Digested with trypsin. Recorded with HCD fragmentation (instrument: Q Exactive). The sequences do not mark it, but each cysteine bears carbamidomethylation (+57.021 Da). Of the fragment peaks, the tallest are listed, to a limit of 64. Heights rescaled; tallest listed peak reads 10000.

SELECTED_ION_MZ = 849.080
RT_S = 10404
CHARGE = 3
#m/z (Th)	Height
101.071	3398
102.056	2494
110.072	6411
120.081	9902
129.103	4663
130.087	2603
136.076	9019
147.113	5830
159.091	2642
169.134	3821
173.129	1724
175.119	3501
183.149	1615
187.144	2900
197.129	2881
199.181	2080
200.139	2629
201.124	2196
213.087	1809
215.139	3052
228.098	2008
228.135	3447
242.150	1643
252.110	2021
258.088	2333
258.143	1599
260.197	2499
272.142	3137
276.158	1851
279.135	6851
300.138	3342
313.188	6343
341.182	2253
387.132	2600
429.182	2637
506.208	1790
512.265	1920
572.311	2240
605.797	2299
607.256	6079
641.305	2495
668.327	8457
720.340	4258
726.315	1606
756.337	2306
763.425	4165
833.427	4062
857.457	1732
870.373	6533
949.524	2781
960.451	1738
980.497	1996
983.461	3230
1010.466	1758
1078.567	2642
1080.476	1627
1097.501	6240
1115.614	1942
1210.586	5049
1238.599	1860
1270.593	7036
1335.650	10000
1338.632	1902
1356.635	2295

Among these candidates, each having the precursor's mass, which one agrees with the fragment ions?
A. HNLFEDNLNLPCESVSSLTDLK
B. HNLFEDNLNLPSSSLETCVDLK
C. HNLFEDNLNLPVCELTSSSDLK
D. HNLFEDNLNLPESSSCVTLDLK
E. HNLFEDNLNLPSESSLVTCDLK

A
Matched b and y ion counts: 17 for A, 14 for B, 14 for C, 14 for D and 14 for E.

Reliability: secure
Labelled peaks: 1335.650 -> y12; 120.081 -> immonium F; 668.327 -> y12^2; 870.373 -> b7; 110.072 -> immonium H; 1097.501 -> b9; 147.113 -> y1; 1210.586 -> b10; 129.103 -> y1-H2O; 763.425 -> y7; 228.135 -> int(NL); 983.461 -> b8; 215.139 -> int(LT); 187.144 -> int(LT-CO); 197.129 -> int(LT-H2O); 949.524 -> y9; 1078.567 -> y10; 200.139 -> int(NL-CO); 130.087 -> y1-NH3; 387.132 -> int(PCE); 260.197 -> y2; 641.305 -> b5; 102.056 -> immonium E; 756.337 -> b6; 605.797 -> b10^2; 201.124 -> int(SL); 252.110 -> b2; 512.265 -> b4; 1238.599 -> y11; 173.129 -> int(SL-CO); 1080.476 -> b9-NH3